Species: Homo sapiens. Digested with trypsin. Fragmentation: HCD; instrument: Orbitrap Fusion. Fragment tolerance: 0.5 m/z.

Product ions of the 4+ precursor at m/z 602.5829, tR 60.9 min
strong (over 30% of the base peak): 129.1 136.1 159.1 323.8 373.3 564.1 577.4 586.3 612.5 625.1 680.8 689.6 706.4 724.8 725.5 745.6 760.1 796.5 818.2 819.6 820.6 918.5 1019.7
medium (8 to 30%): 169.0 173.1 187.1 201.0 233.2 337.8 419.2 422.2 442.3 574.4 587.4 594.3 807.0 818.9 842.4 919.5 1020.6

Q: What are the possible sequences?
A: YKDGIPVSVAETQTVISSIKGSK
Confidence in the match: confident

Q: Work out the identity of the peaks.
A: y8 (819.6) | y7 (706.4) | y16^2 (818.2) | y10 (1019.7) | y14^2 (724.8) | y12^2 (625.1) | b5 (577.4) | y13^2 (689.6) | y9 (918.5) | b14^2 (745.6) | y1-H2O (129.1) | immonium Y (136.1) | y8+i (820.6) | b6^2 (337.8) | y11^2 (574.4) | y10+i (1020.6) | y4 (419.2) | b8-H2O or b16-H2O^2 (842.4) | y9+i (919.5)

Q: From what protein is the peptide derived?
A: Zinc finger protein 106 (ZNF106, Q9H2Y7), residues 1485 to 1507.

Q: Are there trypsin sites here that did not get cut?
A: Missed after K2 and K20; count 2.

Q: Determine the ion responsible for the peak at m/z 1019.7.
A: It is y10 at m/z 1019.7: the last 10 residues (TVISSIKGSK), charge 1+.

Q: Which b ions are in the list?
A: b5, b6 and b14.